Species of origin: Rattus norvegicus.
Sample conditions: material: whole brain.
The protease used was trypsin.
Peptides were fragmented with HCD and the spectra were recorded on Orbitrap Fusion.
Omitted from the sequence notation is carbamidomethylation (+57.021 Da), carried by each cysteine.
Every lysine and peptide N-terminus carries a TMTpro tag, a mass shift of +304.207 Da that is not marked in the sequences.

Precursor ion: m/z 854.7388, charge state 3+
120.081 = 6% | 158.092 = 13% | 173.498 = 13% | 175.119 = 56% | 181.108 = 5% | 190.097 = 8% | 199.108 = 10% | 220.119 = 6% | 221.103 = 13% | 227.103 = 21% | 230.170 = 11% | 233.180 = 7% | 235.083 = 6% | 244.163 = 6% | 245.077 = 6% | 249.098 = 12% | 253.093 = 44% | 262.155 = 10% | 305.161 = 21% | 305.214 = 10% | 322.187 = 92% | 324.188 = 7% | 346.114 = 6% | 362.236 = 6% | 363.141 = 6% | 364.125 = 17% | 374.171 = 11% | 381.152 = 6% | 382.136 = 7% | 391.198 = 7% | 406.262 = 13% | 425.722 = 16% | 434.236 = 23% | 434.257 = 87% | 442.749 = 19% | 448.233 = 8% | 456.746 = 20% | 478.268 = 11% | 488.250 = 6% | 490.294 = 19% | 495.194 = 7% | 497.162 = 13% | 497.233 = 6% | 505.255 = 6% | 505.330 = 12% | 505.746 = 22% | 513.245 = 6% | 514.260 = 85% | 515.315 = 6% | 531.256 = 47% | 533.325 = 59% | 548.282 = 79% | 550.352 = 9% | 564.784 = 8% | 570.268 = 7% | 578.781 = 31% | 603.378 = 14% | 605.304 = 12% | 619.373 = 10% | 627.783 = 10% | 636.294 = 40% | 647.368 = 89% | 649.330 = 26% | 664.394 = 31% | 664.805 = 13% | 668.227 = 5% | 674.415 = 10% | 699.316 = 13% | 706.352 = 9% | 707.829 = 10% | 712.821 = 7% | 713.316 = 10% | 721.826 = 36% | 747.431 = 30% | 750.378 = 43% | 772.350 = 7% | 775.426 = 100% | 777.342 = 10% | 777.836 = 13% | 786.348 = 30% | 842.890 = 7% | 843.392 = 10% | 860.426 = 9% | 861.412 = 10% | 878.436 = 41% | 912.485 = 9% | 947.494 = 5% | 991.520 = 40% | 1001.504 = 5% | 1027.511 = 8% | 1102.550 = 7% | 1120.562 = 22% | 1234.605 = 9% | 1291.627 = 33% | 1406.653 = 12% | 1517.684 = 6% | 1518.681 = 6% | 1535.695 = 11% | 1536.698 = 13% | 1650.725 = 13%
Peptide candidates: {"EVNQHDEDGNELQTTPEFR": "99%"}
Mods: only the fixed ones
Mass error: -0.4 ppm
Share of listed intensity explained: 81%
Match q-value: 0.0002
Precursor neutral mass: 2561.195 Da
Marked peaks: immonium F = 120.081 | y_1-NH3 = 158.092 | y_1 = 175.119 | internal-TP = 199.108 | internal-PE = 227.103 | internal-DE = 245.077 | internal-HD = 253.093 | y_2-NH3 = 305.161 | tag ion = 305.214 | y_2 = 322.187 | internal-HDE-H2O = 364.125 | internal-PEF = 374.171 | internal-QHD = 381.152 | internal-HDE = 382.136 | a_1 = 406.262 | b_1 = 434.257 | b_5-NH3^2 = 448.233 | b_5^2 = 456.746 | internal-NQHD = 495.194 | internal-HDED = 497.162 | b_6-H2O^2 = 505.255 | a_2 = 505.330 | b_6-NH3^2 = 505.746 | b_6^2 = 514.260 | b_2-H2O = 515.315 | y_4-NH3 = 531.256 | b_2 = 533.325 | y_4 = 548.282 | b_7-NH3^2 = 570.268 | b_7^2 = 578.781 | a_3 = 619.373 | b_8-NH3^2 = 627.783 | b_8^2 = 636.294 | b_3 = 647.368 | y_5 = 649.330 | b_9^2 = 664.805 | b_10-H2O^2 = 712.821 | b_10-NH3^2 = 713.316 | b_10^2 = 721.826 | a_4 = 747.431 | y_6 = 750.378 | b_4 = 775.426 | b_11-H2O^2 = 777.342 | b_11-NH3^2 = 777.836 | b_11^2 = 786.348 | b_12^2 = 842.890 | b_12^2+i = 843.392 | y_7-H2O = 860.426 | y_7-NH3 = 861.412 | y_7 = 878.436 | b_5 = 912.485 | y_8 = 991.520 | b_6 = 1027.511 | y_9-H2O = 1102.550 | y_9 = 1120.562 | y_10 = 1234.605 | y_11 = 1291.627 | y_12 = 1406.653 | y_13-H2O = 1517.684 | y_13-NH3 = 1518.681 | y_13 = 1535.695 | y_13+i = 1536.698 | y_14 = 1650.725